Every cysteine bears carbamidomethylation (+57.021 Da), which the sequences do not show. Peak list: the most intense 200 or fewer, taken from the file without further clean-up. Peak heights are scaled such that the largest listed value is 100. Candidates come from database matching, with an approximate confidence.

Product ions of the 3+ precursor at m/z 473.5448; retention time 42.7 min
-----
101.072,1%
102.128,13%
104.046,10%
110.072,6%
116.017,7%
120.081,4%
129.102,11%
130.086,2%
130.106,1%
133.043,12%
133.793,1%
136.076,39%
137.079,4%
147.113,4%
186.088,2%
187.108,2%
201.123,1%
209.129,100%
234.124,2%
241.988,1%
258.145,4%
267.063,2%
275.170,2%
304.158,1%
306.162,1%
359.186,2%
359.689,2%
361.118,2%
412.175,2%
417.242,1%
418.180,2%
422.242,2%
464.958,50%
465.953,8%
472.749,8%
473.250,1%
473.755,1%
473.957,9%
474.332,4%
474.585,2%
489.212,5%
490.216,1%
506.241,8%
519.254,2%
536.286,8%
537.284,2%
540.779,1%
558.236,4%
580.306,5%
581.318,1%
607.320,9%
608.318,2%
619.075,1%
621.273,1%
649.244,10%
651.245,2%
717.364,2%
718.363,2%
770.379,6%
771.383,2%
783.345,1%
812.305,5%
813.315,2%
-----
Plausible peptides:
* KCEACYANFQK	99%
Mods: only the fixed ones
Formula: C60H91N17O19S2
Precursor error: +0.5 ppm
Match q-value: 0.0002
Organism: Ixodes scapularis
Annotated peaks:
Imm-Y 136.076
Imm-C(cam) 133.043
y1-H2O 129.102
b5 649.244
y5 607.320
y4 536.286
y6 770.379
b4 489.212
b6 812.305
Imm-F 120.081
Imm-Y 13C 137.079
y2-NH3 258.145
y1 147.113
y3 422.242
y6 13C 771.383
y2 275.170
b3 418.180
internal-CEA 361.118
y1-NH3 130.086
y4-NH3 519.254
b6 13C 813.315
b4 13C 490.216
Imm-Q 101.072
y1-H2O 13C 130.106
y5++ 304.158

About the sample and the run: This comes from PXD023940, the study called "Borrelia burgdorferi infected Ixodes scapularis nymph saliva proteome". Sample details: organism: Ixodes scapularis; material: saliva. Proteolytic enzyme: trypsin. Measurements were performed with Q Exactive as the instrument.